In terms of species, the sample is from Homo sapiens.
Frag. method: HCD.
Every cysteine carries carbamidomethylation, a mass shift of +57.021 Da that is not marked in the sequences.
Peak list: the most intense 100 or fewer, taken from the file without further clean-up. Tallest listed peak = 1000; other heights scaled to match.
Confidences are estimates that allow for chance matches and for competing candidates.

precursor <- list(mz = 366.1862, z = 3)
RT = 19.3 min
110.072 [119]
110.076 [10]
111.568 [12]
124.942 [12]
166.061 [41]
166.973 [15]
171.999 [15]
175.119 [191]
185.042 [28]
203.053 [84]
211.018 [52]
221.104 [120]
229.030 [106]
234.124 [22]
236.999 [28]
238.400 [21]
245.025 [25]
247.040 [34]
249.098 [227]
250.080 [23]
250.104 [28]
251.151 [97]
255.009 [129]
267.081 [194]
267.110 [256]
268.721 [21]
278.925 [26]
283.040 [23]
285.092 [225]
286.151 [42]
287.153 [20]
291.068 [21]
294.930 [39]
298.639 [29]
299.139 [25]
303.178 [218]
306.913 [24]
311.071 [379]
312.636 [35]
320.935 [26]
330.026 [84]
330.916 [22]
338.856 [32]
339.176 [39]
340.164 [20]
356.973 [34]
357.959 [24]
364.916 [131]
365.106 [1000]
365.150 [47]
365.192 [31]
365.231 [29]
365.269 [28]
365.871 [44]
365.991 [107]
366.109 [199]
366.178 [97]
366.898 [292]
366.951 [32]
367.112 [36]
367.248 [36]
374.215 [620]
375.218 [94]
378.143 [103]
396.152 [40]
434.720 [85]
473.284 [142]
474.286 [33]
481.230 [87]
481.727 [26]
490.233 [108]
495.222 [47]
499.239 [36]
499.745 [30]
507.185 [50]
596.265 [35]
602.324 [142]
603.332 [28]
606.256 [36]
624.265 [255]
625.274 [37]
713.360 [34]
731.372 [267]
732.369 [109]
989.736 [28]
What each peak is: imm. H = 110.07 | y1 = 175.12 | internal-EH-H2O = 249.10 | internal-EH-H2O isotope = 250.10 | internal-EH = 267.11 | y2-NH3 = 286.15 | y2 = 303.18 | b5++ = 312.64 | y3 = 374.22 | y3 isotope = 375.22 | internal-EHE-H2O = 378.14 | internal-EHE = 396.15 | y7++ = 434.72 | y4 = 473.28 | y4 isotope = 474.29 | y8-H2O++ = 490.23 | b4 = 495.22 | y8++ = 499.24 | y8++ isotope = 499.75 | a5 = 596.27 | y5 = 602.32 | y5 isotope = 603.33 | b5-H2O = 606.26 | b5 = 624.27 | y6-H2O = 713.36 | y6 = 731.37 | y6 isotope = 732.37
Top hit: VEHEEVAQR (99%)
Molecular formula: C45H73N15O17 | Theoretical neutral mass: 1095.5309 Da | Error: +5.4 ppm | Matched intensity: 43% | Bond coverage: 8 of 8 | From protein: Transmembrane and coiled-coil domain-containing protein 3 (TMCO3, Q6UWJ1) | Protein positions: 23-31 | Protein's organism: Homo sapiens | Order not shown by the fragments: none